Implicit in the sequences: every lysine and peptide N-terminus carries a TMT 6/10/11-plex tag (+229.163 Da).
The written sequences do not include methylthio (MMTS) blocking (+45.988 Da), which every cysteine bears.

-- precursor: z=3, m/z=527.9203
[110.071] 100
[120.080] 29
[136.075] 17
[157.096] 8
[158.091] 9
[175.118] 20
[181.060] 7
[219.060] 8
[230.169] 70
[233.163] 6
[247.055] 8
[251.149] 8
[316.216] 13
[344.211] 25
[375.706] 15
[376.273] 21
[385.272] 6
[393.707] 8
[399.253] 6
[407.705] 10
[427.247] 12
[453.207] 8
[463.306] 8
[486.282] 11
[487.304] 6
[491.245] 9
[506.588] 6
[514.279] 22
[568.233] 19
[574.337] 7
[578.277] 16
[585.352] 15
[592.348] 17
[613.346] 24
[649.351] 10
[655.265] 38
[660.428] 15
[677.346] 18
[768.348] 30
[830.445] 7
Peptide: NM[Oxidation]SVHLSPCFR (0.99)
Modifications: oxidation on M2; Intensity explained: 74%; Bonds covered: 8 of 10; Observed mass: 1580.739 Da; Residues whose order the peaks leave open: P8-F10
Fragment annotation:
[110.071] 100 = immonium H
[120.080] 29 = immonium F
[136.075] 17 = ?
[157.096] 8 = ?
[158.091] 9 = y1-NH3
[175.118] 20 = y1
[181.060] 7 = ?
[219.060] 8 = internal-PC-CO
[230.169] 70 = cleaved tag
[233.163] 6 = ?
[247.055] 8 = internal-PC
[251.149] 8 = internal-HL
[316.216] 13 = a1
[344.211] 25 = b1
[375.706] 15 = ?
[376.273] 21 = ?
[385.272] 6 = ?
[393.707] 8 = ?
[399.253] 6 = ?
[407.705] 10 = b5^2+
[427.247] 12 = b2-CH4SO
[453.207] 8 = y7^2+
[463.306] 8 = ?
[486.282] 11 = ?
[487.304] 6 = ?
[491.245] 9 = b2
[506.588] 6 = parent-CH4SO^3+
[514.279] 22 = b3-CH4SO
[568.233] 19 = y4
[574.337] 7 = ?
[578.277] 16 = b3
[585.352] 15 = ?
[592.348] 17 = ?
[613.346] 24 = b4-CH4SO
[649.351] 10 = a4
[655.265] 38 = y5
[660.428] 15 = ?
[677.346] 18 = b4
[768.348] 30 = y6
[830.445] 7 = ?

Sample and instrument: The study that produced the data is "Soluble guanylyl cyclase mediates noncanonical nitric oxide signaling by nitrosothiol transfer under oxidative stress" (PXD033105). Organisms in this study: Mus musculus and Rattus norvegicus. The study asks how soluble guanylyl cyclase (GC1) alpha subunit transfers nitrosothiols to other proteins (transnitrosation) under oxidative stress, including to oxidized thioredoxin 1 and RhoA. Cysteine S-nitrosation targets were identified by TMT-labelled quantitative proteomics with biotin-switch enrichment of modified peptides. Proteolysis was carried out with trypsin. Acquisition was done on Q Exactive HF.